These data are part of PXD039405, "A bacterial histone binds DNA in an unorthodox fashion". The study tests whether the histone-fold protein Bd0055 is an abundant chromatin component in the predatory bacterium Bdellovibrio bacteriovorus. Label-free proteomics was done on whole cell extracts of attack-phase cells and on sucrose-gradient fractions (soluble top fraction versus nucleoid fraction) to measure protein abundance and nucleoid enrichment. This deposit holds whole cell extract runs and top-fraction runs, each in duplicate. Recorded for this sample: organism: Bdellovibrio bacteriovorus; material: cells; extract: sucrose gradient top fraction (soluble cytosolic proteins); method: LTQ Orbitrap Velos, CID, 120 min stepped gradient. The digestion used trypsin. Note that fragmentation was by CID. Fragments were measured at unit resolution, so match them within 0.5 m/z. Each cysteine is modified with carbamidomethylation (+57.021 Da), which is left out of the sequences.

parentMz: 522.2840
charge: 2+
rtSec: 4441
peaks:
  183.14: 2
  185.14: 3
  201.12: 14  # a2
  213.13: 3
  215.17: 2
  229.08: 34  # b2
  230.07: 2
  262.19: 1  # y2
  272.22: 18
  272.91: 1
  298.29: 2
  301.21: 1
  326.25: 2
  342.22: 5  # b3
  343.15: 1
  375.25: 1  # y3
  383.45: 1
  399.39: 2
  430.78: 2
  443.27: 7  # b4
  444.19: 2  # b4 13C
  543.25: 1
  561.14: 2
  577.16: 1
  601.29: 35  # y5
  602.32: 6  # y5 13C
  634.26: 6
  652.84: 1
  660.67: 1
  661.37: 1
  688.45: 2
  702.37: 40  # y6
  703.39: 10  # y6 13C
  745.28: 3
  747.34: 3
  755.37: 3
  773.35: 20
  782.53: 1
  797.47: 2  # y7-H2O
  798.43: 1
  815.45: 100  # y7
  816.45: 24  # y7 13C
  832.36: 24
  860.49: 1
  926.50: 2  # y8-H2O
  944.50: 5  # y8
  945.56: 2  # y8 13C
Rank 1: VEITPEIDK (99%)
Elemental formula: C46H78N10O17
Precursor error: -1.1 ppm
Bonds covered: 6 of 8
Protein: Aldo/keto reductase (B9G79_02005, A0A1Z3N4T8)
Residues whose order the peaks leave open: P5-E6, D8-K9